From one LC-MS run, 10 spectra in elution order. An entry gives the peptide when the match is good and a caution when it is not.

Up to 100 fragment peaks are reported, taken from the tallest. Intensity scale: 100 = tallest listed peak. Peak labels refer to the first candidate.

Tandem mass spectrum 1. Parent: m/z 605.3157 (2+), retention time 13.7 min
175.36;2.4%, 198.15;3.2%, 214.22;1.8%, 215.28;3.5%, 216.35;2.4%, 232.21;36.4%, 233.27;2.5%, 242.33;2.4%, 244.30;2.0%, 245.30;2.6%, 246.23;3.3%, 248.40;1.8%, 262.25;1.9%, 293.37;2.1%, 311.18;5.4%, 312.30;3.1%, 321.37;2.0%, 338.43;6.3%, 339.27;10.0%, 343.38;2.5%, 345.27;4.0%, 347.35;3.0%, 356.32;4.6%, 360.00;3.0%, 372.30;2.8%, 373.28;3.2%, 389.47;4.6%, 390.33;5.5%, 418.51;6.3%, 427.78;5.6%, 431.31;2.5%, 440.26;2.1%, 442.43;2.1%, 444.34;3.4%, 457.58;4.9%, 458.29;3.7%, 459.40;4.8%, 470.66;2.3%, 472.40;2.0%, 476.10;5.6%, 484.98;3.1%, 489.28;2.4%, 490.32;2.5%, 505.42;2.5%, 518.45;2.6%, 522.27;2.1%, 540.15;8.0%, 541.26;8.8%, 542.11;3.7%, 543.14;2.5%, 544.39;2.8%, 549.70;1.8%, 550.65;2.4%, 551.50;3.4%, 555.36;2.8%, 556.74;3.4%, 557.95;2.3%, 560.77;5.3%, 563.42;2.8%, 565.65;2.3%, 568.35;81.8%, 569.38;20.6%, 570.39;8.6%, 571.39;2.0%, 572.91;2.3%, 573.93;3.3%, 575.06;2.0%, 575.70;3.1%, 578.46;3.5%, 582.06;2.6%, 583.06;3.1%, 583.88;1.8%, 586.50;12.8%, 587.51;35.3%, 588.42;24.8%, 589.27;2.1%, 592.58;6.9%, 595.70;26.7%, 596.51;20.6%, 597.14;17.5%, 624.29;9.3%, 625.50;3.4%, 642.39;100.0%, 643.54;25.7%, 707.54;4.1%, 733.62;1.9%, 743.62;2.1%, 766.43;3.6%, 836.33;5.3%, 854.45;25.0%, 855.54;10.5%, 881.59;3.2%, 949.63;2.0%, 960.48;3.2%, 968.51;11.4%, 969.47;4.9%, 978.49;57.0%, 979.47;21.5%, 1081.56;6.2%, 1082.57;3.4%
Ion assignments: 232.21 is y2, 347.35 is y3, 444.34 is y4, 642.39 is y6, 854.45 is y8, 968.51 is y9, 1081.56 is y10, 541.26 is y10^2, 242.33 is b2, 356.32 is b3, 568.35 is b5, 766.43 is b7, 978.49 is b9, 624.29 is y6-18, 339.27 is b3-17, 960.48 is b9-18, 597.14 is parent-17^2, 569.38 is b5+i, 643.54 is y6+i, 855.54 is y8+i, 969.47 is y9+i, 979.47 is b9+i, 1082.57 is y10+i
Suggested sequence: KLNPDPTPN(deam)GR
Confidence: 99%
PTMs: deamidation on N9 | Chemical formula: C51H84N16O18 | Monoisotopic mass: 1208.6150 Da | Organism: Magallana gigas

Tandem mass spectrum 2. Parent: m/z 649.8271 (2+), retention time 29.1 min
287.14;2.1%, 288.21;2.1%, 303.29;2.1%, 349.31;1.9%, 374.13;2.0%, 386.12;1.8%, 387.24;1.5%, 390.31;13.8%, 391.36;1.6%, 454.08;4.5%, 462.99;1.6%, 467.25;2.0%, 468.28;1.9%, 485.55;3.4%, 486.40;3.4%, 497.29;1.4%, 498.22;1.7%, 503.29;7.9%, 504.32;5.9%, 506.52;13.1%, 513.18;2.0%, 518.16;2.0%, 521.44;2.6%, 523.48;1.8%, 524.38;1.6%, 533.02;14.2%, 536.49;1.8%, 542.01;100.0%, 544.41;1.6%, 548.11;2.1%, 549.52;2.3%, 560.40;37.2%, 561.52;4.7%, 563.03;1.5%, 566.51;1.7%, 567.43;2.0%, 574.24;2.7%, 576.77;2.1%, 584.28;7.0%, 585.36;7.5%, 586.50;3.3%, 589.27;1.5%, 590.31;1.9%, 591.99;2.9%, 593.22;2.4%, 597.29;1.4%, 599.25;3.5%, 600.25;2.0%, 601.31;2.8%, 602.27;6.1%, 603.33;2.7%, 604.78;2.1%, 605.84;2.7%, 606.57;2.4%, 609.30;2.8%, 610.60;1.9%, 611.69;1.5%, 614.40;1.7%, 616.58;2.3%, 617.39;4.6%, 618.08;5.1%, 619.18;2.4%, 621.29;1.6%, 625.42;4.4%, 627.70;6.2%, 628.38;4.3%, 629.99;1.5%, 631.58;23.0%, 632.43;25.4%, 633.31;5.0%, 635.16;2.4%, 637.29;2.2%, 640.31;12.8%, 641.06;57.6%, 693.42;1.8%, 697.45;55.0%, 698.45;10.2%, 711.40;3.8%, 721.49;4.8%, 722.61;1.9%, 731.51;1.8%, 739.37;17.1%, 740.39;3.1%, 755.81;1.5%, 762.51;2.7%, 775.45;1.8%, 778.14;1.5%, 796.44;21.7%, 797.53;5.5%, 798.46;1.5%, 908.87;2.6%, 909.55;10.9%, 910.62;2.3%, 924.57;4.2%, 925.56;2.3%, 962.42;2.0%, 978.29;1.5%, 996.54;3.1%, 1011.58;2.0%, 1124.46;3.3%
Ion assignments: 303.29 is y3, 390.31 is y4, 560.40 is y6, 697.45 is y7, 924.57 is y9, 1011.58 is y10, 506.52 is y10^2, 542.01 is y11^2, 288.21 is b3, 602.27 is b6, 739.37 is b7, 909.55 is b9, 996.54 is b10, 533.02 is y11-18^2, 584.28 is b6-18, 585.36 is b6-17, 721.49 is b7-18, 711.40 is a7, 796.44 is b8 or y8, 641.06 is parent-18^2, 391.36 is y4+i, 561.52 is y6+i, 586.50 is b6-17+i, 603.33 is b6+i, 698.45 is y7+i, 722.61 is b7-18+i, 740.39 is b7+i, 910.62 is b9+i, 925.56 is y9+i
Suggested sequence: TDASQVHGISGAR
Confidence: 99%
PTMs: none | Chemical formula: C52H87N19O20 | Monoisotopic mass: 1297.6375 Da

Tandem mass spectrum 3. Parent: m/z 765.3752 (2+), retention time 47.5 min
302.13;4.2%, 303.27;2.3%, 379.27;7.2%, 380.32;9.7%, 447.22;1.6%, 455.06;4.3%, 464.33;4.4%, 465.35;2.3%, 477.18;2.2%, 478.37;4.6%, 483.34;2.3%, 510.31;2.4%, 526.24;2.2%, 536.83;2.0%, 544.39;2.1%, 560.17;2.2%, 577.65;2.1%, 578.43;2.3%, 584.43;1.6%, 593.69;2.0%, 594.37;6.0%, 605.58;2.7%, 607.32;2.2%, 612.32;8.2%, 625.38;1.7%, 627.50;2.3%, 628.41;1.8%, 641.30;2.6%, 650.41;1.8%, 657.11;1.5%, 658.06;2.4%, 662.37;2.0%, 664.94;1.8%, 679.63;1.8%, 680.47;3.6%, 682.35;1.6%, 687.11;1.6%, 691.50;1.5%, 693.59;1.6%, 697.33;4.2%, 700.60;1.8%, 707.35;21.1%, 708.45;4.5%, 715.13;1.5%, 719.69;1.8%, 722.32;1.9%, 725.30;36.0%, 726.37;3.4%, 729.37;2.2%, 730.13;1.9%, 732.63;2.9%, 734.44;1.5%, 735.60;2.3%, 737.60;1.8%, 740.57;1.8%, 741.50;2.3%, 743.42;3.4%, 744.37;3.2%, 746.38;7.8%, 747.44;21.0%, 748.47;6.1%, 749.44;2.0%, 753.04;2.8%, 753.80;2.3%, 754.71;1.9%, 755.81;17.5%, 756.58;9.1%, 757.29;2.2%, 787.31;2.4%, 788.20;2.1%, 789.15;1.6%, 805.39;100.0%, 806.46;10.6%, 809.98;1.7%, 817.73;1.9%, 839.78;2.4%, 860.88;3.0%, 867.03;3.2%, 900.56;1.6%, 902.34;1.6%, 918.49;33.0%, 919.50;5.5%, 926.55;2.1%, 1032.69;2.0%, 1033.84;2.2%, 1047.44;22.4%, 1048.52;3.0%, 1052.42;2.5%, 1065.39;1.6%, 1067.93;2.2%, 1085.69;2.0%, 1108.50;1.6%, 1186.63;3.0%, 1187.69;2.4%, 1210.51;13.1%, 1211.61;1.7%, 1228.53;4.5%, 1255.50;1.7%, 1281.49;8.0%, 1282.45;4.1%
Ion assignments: 478.37 is y4, 607.32 is y5, 805.39 is y7, 918.49 is y8, 1047.44 is y9, 1210.51 is y10, 1281.49 is y11, 483.34 is b4, 612.32 is b5, 725.30 is b6, 1052.42 is b9, 787.31 is y7-18, 302.13 is b3-18, 594.37 is b5-18, 707.35 is b6-18, 726.37 is b6+i, 806.46 is y7+i, 919.50 is y8+i, 1048.52 is y9+i, 1211.61 is y10+i
Suggested sequence: FTAYEIPTETETK
Confidence: 99%
PTMs: none | Chemical formula: C69H104N14O25 | Monoisotopic mass: 1528.7297 Da | Organism: Magallana gigas

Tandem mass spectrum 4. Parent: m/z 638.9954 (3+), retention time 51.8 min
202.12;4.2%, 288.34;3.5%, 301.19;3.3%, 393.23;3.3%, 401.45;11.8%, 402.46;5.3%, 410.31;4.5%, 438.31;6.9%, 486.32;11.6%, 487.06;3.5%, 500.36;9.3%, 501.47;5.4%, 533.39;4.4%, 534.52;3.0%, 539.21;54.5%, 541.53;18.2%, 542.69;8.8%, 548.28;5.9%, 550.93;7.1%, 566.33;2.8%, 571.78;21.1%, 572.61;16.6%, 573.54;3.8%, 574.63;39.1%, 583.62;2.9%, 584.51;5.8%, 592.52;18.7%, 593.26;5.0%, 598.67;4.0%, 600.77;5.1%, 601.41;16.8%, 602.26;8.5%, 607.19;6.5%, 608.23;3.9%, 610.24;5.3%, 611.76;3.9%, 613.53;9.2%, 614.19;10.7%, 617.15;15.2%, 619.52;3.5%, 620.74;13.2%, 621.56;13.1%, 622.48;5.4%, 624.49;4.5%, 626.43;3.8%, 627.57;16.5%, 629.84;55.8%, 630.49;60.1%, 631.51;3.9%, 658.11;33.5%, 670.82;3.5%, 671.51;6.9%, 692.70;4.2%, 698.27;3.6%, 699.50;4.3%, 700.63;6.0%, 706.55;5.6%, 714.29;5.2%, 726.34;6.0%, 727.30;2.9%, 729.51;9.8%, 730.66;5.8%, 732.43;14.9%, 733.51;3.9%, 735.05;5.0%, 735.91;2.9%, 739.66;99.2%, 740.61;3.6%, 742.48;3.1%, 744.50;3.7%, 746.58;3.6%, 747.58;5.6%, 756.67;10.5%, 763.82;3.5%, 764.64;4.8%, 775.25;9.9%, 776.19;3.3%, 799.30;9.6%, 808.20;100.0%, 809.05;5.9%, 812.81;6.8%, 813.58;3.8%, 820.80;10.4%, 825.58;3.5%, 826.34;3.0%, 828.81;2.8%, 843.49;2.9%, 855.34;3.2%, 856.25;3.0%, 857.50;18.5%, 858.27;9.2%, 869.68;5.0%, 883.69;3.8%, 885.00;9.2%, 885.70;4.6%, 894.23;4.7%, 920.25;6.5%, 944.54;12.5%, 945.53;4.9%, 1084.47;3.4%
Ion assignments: 732.43 is y6, 944.54 is y8, 401.45 is y10^3, 658.11 is y11^2, 739.66 is y12^2, 808.20 is y13^2, 539.21 is y13^3, 857.50 is y14^2, 202.12 is b2, 438.31 is b4, 486.32 is b8^2, 756.67 is b13^2, 820.80 is b14^2, 885.00 is b15^2, 592.52 is b10^2 or y10-18^2, 601.41 is b5 or y10^2, 733.51 is y6+i, 945.53 is y8+i
Suggested sequence: SNVHYLTRPDLSQQEK
Confidence: 99%
PTMs: none | Chemical formula: C82H131N25O28 | Monoisotopic mass: 1913.9595 Da

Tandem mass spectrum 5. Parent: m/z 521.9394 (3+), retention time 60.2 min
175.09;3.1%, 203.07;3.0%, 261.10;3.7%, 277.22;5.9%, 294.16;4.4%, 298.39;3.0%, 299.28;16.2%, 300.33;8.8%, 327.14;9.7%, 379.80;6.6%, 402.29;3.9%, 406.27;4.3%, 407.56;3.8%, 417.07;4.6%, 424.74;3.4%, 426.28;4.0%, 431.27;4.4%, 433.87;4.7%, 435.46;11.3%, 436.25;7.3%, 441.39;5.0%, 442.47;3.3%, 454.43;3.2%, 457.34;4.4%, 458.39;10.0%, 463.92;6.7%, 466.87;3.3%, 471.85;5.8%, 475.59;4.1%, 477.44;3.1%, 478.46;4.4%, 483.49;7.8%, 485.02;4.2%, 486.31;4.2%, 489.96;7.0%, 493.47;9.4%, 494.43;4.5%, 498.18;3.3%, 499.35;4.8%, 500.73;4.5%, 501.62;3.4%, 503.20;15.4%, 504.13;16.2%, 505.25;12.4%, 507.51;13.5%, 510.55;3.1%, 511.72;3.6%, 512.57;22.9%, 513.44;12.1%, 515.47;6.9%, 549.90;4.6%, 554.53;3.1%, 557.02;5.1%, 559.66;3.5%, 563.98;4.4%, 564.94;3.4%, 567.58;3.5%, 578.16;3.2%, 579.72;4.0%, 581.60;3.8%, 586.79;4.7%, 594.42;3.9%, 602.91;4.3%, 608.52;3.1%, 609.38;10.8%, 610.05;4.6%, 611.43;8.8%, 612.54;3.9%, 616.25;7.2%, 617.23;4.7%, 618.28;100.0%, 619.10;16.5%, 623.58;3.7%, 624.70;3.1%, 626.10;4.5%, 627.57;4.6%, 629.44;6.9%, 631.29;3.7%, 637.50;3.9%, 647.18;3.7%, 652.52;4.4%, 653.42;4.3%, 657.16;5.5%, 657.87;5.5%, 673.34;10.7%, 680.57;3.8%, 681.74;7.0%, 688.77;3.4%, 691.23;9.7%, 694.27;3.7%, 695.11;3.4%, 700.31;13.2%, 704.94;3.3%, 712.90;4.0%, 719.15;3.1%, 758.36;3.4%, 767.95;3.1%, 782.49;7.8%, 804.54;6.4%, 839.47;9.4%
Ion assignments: 175.09 is y1, 611.43 is y5, 758.36 is y6, 493.47 is y9^2, 691.23 is b6, 673.34 is b6-18, 612.54 is y5+i
Suggested sequence: HYYIGGLFGIHER isolated at M+2
Confidence: 99%
PTMs: none | Chemical formula: C74H104N20O18 | Monoisotopic mass: 1560.7837 Da | Organism: Magallana gigas

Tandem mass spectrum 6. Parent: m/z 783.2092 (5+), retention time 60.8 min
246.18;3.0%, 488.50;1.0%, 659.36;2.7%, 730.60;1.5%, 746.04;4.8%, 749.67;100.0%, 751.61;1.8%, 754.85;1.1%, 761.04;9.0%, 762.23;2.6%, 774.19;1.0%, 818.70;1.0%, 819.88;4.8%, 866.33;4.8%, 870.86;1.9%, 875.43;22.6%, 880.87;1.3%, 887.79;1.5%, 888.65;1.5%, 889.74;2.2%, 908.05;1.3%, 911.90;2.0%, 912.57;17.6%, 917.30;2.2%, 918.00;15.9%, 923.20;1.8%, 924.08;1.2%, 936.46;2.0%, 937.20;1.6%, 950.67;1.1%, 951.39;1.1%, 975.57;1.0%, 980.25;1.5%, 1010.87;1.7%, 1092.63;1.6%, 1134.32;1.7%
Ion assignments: 246.18 is y2, 875.43 is b27^3
Suggested sequence: IGPPSGEPIDTTDSGVKAYGPGLKN(deam)GIADKPAVFTVDAR
Confidence: 20%
Other candidates: IGPPSGEPIDTTDSGVKAYGPGLKNGIADKPAVFTVDAR isolated at M+1 (10%); other (70%)

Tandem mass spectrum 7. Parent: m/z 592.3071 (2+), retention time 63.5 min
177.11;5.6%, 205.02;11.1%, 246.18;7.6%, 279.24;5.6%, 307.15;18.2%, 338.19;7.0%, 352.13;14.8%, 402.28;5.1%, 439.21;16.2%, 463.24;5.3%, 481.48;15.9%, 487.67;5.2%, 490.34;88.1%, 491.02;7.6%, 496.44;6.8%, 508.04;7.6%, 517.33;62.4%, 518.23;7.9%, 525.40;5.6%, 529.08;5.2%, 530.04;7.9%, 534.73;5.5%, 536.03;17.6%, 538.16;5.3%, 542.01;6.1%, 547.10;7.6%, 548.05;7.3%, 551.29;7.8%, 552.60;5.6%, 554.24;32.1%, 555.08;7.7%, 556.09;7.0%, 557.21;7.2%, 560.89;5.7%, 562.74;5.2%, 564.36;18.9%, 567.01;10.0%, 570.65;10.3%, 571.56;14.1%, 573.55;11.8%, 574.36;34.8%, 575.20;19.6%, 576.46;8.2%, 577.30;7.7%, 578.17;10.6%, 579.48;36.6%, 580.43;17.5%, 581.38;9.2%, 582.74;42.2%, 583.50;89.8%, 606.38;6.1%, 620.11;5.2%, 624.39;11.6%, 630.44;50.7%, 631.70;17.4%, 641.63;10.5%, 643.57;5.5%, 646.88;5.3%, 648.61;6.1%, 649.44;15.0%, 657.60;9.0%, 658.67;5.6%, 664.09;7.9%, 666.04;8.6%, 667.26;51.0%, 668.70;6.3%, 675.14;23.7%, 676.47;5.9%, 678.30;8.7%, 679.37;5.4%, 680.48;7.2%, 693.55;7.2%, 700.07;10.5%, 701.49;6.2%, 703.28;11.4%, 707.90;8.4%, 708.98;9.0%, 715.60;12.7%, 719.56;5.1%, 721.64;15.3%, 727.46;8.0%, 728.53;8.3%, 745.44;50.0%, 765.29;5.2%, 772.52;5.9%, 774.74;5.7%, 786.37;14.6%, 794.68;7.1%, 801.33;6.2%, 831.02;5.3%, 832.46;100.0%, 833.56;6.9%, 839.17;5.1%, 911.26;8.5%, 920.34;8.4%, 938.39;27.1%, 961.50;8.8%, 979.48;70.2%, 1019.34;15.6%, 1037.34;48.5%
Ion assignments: 246.18 is y2, 402.28 is y4, 517.33 is y5, 630.44 is y6, 745.44 is y7, 832.46 is y8, 979.48 is y9, 490.34 is y9^2, 205.02 is b2, 352.13 is b3, 439.21 is b4, 554.24 is b5, 667.26 is b6, 938.39 is b9, 961.50 is y9-18, 765.29 is b7-17, 920.34 is b9-18, 177.11 is a2, 583.50 is parent-18^2, 518.23 is y5+i, 555.08 is b5+i, 833.56 is y8+i
Suggested sequence: GFFSDLN(deam)GVVK
Confidence: 99%
PTMs: deamidation on N7 | Chemical formula: C55H82N12O17 | Monoisotopic mass: 1182.5921 Da

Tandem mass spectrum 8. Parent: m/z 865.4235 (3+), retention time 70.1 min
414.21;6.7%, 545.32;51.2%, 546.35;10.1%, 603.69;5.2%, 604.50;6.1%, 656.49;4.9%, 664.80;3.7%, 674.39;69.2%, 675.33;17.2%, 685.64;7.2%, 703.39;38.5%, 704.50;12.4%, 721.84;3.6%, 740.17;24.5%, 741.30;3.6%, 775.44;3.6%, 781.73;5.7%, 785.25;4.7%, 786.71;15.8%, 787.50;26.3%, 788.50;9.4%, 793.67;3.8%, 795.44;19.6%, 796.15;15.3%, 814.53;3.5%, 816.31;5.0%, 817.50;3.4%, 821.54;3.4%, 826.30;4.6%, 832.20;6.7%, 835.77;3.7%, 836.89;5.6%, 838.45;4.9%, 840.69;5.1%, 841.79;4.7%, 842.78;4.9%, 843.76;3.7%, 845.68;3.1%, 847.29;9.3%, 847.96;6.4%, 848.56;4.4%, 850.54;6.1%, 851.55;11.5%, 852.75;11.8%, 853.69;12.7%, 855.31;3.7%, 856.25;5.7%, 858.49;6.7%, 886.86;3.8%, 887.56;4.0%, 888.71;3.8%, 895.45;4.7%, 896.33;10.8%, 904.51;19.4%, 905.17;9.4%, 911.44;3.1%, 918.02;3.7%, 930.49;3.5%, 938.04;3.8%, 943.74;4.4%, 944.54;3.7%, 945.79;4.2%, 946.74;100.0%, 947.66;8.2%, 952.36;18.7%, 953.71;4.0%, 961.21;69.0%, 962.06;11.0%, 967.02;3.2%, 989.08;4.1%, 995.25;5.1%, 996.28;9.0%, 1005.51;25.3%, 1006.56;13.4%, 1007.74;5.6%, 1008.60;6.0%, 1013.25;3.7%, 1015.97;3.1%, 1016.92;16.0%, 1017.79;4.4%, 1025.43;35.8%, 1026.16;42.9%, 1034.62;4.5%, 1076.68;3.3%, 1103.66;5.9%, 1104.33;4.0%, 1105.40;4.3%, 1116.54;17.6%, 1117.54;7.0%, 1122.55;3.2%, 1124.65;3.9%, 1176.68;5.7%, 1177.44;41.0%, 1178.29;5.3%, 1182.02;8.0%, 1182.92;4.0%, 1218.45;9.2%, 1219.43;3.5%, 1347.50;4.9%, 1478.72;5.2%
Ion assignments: 545.32 is y5, 674.39 is y6, 787.50 is y7, 858.49 is y8, 1005.51 is y9, 1478.72 is y13, 740.17 is y13^2, 946.74 is y18^2, 996.28 is y19^2, 1103.66 is y21^2, 1177.44 is y22^2, 604.50 is b5, 703.39 is b6, 1116.54 is b11, 721.84 is b14^2, 795.44 is b15^2, 904.51 is b17^2, 961.21 is b18^2, 1025.43 is b19^2, 1124.65 is b21^2, 1182.02 is b22^2, 546.35 is y5+i, 675.33 is y6+i, 704.50 is b6+i, 788.50 is y7+i, 1006.56 is y9+i, 1117.54 is b11+i
Suggested sequence: LQFSKVPGSGDPDNFFAIEPTN(deam)GR
Confidence: 95%
PTMs: deamidation on N22 | Chemical formula: C116H172N30O38 | Monoisotopic mass: 2593.2449 Da

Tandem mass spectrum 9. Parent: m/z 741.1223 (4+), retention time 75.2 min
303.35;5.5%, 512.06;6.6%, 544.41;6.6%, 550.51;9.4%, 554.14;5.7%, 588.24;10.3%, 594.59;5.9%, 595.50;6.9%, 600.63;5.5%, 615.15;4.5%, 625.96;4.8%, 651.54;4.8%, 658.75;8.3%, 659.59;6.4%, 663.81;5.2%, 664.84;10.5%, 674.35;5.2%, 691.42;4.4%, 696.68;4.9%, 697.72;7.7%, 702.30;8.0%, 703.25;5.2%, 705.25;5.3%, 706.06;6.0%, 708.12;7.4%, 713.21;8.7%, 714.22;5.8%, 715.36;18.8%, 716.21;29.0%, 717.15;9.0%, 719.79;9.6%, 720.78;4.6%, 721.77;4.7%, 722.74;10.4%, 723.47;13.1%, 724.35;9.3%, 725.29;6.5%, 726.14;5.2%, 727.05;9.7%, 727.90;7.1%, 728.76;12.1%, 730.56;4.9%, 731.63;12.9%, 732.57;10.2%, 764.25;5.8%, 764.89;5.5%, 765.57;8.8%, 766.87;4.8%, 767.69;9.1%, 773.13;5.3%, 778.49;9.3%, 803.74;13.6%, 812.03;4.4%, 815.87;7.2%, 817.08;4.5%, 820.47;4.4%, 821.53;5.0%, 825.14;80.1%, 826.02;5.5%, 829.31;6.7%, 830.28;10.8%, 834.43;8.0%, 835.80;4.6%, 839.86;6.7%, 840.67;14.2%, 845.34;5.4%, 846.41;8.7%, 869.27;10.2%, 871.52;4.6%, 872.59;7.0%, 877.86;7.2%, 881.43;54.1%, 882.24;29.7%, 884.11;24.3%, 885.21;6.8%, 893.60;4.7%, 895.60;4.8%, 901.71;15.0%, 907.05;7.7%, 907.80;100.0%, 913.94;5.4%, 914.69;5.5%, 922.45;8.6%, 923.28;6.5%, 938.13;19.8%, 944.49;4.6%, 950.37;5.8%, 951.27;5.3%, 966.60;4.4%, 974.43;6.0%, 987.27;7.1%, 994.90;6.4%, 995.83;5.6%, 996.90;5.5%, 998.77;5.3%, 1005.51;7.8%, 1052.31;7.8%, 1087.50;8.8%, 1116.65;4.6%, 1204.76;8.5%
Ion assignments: 303.35 is y2, 730.56 is y6, 845.34 is y7, 767.69 is y13^2, 825.14 is y14^2, 550.51 is y14^3, 881.43 is y15^2, 588.24 is y15^3, 938.13 is y16^2, 1204.76 is y21^2, 803.74 is y21^3, 846.41 is y22^3, 884.11 is y23^3, 907.80 is y24^3, 974.43 is b9, 715.36 is b13^2, 1087.50 is b10 or y19^2
Suggested sequence: IQALQSFADLLIN(deam)GEHYDSDAIQDKR
Confidence: 85%
Other candidates: other (15%)
PTMs: deamidation on N13 | Chemical formula: C129H201N35O45 | Monoisotopic mass: 2960.4516 Da

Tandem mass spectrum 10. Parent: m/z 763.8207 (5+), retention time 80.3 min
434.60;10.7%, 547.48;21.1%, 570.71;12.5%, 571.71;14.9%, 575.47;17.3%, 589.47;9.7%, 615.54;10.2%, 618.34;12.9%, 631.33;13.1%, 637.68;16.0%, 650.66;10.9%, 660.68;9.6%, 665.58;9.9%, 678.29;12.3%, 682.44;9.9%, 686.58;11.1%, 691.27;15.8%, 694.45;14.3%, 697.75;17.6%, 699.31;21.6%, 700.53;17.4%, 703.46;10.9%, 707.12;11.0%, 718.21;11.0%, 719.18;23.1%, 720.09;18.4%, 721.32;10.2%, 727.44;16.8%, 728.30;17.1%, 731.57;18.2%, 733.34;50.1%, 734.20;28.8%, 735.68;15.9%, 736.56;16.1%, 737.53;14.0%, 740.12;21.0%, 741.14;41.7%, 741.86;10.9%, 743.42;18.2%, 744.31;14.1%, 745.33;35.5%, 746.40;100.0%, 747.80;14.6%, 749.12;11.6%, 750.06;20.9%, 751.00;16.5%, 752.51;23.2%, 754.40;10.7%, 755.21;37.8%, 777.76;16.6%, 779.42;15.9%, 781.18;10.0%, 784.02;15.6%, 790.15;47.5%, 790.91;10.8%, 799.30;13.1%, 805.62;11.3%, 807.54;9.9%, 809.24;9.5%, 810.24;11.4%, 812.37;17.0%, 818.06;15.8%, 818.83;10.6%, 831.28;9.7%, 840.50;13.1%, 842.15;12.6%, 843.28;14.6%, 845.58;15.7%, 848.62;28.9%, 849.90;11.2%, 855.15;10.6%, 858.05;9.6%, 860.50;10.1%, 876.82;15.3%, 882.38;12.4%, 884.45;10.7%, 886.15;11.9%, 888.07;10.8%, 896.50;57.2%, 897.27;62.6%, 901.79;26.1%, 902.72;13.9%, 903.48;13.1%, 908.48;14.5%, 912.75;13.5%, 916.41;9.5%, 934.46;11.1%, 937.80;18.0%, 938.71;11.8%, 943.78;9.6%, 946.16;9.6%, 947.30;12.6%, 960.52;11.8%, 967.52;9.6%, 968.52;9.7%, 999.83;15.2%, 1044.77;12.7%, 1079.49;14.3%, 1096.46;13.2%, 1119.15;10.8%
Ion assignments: 752.51 is y6, 733.34 is y13^2, 790.15 is y14^2, 699.31 is b7, 812.37 is b8, 741.14 is b14^2
Suggested sequence: NPSDLTALNDVLQVVDNTLNVLADSVLLDQPPVRR isolated at M+1
Confidence: 30%
Other candidates: NPSDLTALNDVLQVVDN(deam)TLNVLADSVLLDQPPVRR (5%); NPSDLTALN(deam)DVLQVVDNTLNVLADSVLLDQPPVRR (5%); other (60%)

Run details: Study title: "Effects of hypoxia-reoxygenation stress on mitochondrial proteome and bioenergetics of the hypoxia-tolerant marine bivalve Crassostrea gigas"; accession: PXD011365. Sample from Magallana gigas. The study asks how hypoxia-reoxygenation stress changes mitochondrial function and the mitochondrial proteome and phosphoproteome of the hypoxia-tolerant Pacific oyster. Gill mitochondria from oysters exposed to normoxia (control), 24 h hypoxia, or hypoxia followed by 1 h reoxygenation were analysed. Total mitochondrial proteome (n=3 per condition) and phosphoprotein-enriched fractions (n=5 per condition) were measured. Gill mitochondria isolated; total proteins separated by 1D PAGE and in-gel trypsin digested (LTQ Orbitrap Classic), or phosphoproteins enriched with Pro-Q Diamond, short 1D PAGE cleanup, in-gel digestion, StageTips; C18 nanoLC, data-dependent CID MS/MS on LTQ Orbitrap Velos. Sample details: material: gill mitochondria. The proteins underwent trypsin digestion. Fragmentation: CID. Fragment tolerance: 0.5 m/z.